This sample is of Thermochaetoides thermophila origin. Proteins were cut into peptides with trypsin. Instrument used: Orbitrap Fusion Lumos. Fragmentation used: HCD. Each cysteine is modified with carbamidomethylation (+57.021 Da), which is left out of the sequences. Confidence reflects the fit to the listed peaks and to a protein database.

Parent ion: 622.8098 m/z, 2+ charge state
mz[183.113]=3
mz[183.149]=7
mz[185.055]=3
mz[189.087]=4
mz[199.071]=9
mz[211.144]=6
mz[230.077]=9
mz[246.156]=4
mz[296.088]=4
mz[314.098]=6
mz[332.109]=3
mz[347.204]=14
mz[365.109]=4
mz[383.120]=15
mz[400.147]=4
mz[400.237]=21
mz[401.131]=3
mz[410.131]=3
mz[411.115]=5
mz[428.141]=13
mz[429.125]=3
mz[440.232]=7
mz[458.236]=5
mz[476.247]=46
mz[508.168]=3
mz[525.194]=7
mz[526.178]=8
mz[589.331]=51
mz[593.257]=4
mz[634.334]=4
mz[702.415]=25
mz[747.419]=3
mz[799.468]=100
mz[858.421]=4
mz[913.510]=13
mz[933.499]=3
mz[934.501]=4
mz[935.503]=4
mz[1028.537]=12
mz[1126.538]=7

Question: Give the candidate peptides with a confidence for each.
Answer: ESDNPLIETAR
Assignment confidence: 0.99
Could also be: none found

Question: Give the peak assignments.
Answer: 183.149 int(PL-CO) | 189.087 a2 | 199.071 b2-H2O | 211.144 int(PL) | 230.077 int(DN) | 246.156 y2 | 314.098 b3-H2O | 332.109 b3 | 347.204 y3 | 400.237 y7++ | 428.141 b4-H2O | 429.125 b4-NH3 | 458.236 y4-H2O | 476.247 y4 | 525.194 b5-H2O | 526.178 b5-NH3 | 589.331 y5 | 702.415 y6 | 799.468 y7 | 913.510 y8 | 1028.537 y9

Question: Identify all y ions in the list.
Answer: y2, y3, y4, y5, y6, y7, y8 and y9.

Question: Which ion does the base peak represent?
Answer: m/z 799.468 is identified as y7, representing the last 7 residues (PLIETAR), charge 1+.

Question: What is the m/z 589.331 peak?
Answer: That's y5 at m/z 589.331, in other words the last 5 residues (IETAR), charge 1+.